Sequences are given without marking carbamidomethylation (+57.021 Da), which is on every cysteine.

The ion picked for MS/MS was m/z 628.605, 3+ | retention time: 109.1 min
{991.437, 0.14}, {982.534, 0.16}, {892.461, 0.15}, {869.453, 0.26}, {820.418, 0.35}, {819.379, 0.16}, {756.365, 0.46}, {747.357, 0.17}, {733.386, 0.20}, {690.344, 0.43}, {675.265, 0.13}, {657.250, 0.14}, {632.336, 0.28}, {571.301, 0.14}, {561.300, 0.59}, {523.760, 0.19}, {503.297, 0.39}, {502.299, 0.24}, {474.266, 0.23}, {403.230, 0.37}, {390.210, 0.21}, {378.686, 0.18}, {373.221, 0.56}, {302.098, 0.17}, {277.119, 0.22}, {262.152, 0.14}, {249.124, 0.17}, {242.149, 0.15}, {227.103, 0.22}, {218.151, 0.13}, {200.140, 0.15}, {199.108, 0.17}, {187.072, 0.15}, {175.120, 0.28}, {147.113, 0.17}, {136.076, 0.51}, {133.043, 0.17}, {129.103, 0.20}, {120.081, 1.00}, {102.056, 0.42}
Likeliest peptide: EPFEDGFAN[+0.9840]GEESTPTR
Probability correct: 0.99
Other possibilities: none found
Elemental formula: C80H114N20O33 | Calculated monoisotopic mass: 1882.7857 Da | Share of listed intensity explained: 49% | Backbone bonds with an ion: 9 of 16 | Protein match: Solute carrier family 12 member 2 (SLC12A2, P55011) | Protein's organism: Homo sapiens | Stretches of unproven order: E1-P2, F3-G6, F7-A8, N9-G10, P15-T16
Fragment ions:
175.120	y1
373.221	y3
474.266	y4
561.300	y5
690.344	y6
819.379	y7
991.437	y9
227.103	b2
675.265	b6
657.250	b6-H2O
102.056	a1
199.108	a2
187.072	internal AN[+0.9840]
249.124	internal FE-CO
277.119	internal FE
302.098	internal EDG
120.081	F immonium
Probable second peptide in the scan: TSRPENAIIYNNNEDFQVGQAK [z=4] - y1 147.113, y2 218.151, y4 403.230, y5 502.299, b7 756.365, b8 869.453, y8 892.461, b9 982.534

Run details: Biological source: Homo sapiens. Sample details: material: colorectal tissue, microdissected cells (FFPE); clinical group: adenoma. Proteins were cut into peptides with trypsin. Spectra were acquired by HCD fragmentation.